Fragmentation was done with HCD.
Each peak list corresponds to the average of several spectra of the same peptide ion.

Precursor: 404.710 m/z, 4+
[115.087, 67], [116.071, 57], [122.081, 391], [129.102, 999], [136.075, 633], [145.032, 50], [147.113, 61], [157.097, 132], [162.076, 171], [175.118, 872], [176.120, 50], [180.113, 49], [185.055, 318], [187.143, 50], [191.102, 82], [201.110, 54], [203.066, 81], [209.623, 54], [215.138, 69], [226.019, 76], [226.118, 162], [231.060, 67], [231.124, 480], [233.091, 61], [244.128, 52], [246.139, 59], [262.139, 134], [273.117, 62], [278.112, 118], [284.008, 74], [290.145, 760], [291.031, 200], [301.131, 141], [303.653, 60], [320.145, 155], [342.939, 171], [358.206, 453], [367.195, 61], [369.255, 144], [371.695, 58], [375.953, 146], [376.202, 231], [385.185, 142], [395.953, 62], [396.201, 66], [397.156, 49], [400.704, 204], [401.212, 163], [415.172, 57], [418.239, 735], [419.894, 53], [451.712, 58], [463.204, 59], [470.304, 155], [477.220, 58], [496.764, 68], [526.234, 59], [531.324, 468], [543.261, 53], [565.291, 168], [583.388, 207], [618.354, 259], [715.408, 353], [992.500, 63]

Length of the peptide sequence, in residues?
Length: 13 residues.

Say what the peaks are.
136.075 immonium Y; 175.118 y1; 176.120 y1 isotope; 201.110 y3-NH3²⁺; 203.066 a2; 209.623 y3²⁺; 231.060 b2; 244.128 b4²⁺; 273.117 y2-NH3; 278.112 int(YN); 290.145 y2; 301.131 int(HY); 303.653 b5-H2O²⁺; 358.206 y6²⁺; 375.953 y12⁴⁺; 376.202 y12⁴⁺ isotope; 385.185 b6-H2O²⁺; 401.212 y3-NH3; 415.172 int(HYN); 418.239 y3; 419.894 y10³⁺; 496.764 y8²⁺; 531.324 y4; 543.261 int(KHYN); 565.291 y9²⁺; 618.354 y5; 715.408 y6

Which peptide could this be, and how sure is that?
DDKKHYNPSLKDR [99%]